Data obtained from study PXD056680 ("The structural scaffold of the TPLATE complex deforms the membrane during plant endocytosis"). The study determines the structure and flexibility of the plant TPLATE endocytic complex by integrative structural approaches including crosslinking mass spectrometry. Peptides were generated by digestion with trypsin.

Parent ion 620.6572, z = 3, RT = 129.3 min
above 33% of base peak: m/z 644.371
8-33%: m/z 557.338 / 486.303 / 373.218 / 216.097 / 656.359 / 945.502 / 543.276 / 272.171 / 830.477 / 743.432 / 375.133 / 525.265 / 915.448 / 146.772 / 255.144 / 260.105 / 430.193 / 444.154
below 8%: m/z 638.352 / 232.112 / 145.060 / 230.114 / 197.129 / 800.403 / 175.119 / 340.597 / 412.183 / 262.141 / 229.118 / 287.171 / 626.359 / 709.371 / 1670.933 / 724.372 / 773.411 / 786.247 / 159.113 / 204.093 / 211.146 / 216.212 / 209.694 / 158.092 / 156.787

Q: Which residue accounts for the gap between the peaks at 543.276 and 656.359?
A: The residue matching the gap of 113.083 is leucine or isoleucine (L/I), residue mass 113.084.

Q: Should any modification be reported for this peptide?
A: Yes (carbamidomethylation on C8).

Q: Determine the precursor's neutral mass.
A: The value is 1858.950 Da, the product of (m/z − 1.00728) and 3.

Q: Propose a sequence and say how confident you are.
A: SGAVDLIC[Carbamidomethyl]VDSVSALTPR [99%]

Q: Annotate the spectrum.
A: y6 644.371 | y5 557.338 | y4 486.303 | y3 373.218 | b3 216.097 | b7 656.359 | y9 945.502 | b6 543.276 | y2 272.171 | y8 830.477 | y7 743.432 | int C[Carbamidomethyl]VD 375.133 | b6-H2O 525.265 | b9 915.448 | y2-NH3 255.144 | int C[Carbamidomethyl]V 260.105 | b5 430.193 | b7-H2O 638.352 | int C[Carbamidomethyl]V-CO 232.112 | b2 145.060 | y1 175.119 | b5-H2O 412.183 | int DL 229.118 | y6-H2O 626.359 | y1-NH3 158.092

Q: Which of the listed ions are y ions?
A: y1, y2, y3, y4, y5, y6, y7, y8 and y9.

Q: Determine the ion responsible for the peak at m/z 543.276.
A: At m/z 543.276 the ion is b6, which denotes the first 6 residues (SGAVDL), charge 1+.

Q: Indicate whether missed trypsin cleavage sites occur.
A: It has none.